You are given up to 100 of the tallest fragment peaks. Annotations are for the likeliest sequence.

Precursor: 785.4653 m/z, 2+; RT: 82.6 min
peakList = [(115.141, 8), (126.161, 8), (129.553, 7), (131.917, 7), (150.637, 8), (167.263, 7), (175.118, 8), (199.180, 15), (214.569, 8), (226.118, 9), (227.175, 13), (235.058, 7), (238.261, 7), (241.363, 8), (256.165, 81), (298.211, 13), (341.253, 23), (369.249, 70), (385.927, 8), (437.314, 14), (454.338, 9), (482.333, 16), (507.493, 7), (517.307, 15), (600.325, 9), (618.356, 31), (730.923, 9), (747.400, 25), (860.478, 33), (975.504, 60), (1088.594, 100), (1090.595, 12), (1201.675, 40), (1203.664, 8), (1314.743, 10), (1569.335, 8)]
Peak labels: y1 175.118 | internal LL-CO 199.180 | internal LL 227.175 | b3 256.165 | internal ALL 298.211 | a4 341.253 | b4 369.249 | a5 454.338 | b5 482.333 | y5 517.307 | y6 618.356 | y7 747.400 | y8 860.478 | y9 975.504 | y10 1088.594 | y11 1201.675
Ranked matches:
  AALLIIDLETGAITR (0.99)
Mods: none | Mass error: +1.5 ppm | Share of listed intensity explained: 76% | Cleavages seen: 9 of 14 | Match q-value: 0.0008 | Protein: Type IV pilus biogenesis factor PilY1 (pilY1, Q9HVM8) | Position in protein: 814-828 | Organism: Pseudomonas aeruginosa | Residues whose order the peaks leave open: A1-L3, G11-T14

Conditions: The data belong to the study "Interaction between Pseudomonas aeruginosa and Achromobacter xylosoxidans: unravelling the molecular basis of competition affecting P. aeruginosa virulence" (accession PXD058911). Organisms in this study: Pseudomonas aeruginosa and Achromobacter xylosoxidans. Protease used: trypsin. Spectra were acquired on Q Exactive HF.